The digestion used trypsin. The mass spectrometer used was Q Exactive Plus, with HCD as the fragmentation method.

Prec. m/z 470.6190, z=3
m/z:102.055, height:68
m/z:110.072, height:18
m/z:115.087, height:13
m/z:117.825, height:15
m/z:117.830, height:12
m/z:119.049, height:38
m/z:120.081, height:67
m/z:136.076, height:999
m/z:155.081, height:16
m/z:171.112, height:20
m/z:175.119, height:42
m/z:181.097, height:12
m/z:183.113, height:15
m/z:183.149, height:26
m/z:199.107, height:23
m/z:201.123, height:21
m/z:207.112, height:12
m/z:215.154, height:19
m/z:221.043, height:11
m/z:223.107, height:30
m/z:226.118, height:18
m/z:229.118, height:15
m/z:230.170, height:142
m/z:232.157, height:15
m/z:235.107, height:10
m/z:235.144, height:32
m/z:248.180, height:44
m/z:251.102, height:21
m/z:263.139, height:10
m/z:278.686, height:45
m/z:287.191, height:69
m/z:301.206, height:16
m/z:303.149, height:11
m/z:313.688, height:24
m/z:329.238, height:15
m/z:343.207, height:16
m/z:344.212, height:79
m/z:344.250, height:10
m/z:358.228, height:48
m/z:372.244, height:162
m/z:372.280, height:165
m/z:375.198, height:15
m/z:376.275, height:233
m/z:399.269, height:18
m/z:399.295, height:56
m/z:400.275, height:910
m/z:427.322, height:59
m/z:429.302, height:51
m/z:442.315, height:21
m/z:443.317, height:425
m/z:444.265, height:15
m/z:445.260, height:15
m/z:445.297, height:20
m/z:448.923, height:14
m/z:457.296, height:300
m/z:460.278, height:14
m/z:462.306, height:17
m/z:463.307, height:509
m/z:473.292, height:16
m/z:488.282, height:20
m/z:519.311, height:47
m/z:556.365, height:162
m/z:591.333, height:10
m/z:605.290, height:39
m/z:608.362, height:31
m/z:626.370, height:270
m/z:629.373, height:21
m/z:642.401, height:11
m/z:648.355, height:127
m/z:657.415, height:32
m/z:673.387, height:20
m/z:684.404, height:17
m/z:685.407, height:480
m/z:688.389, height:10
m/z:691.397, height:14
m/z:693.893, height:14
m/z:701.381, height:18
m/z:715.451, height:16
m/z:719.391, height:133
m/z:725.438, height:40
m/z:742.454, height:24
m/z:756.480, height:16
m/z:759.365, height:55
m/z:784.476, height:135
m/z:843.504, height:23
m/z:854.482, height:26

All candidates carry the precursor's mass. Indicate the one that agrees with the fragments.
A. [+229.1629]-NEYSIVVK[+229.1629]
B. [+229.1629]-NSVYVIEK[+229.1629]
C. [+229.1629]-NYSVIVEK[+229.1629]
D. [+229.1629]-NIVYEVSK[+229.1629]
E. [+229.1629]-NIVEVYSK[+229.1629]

Option E: [+229.1629]-NIVEVYSK[+229.1629]. Matching b and y ions: 3 for A, 2 for B, 2 for C, 7 for D and 12 for E.

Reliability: 99%
Fragment matches:
mz,ion
102.055,imm. E
136.076,imm. Y
201.123,VE-CO internal
223.107,YS-CO internal
229.118,VE internal
230.170,tag ion
232.157,y2^2
235.144,VY-CO internal
251.102,YS internal
263.139,VY internal
313.688,y3^2
344.212,b1
376.275,y1
429.302,a2
445.297,y2-H2O
457.296,b2
463.307,y2
556.365,b3
608.362,y3-H2O
626.370,y3
657.415,a4
685.407,b4
725.438,y4
756.480,a5
784.476,b5
854.482,y5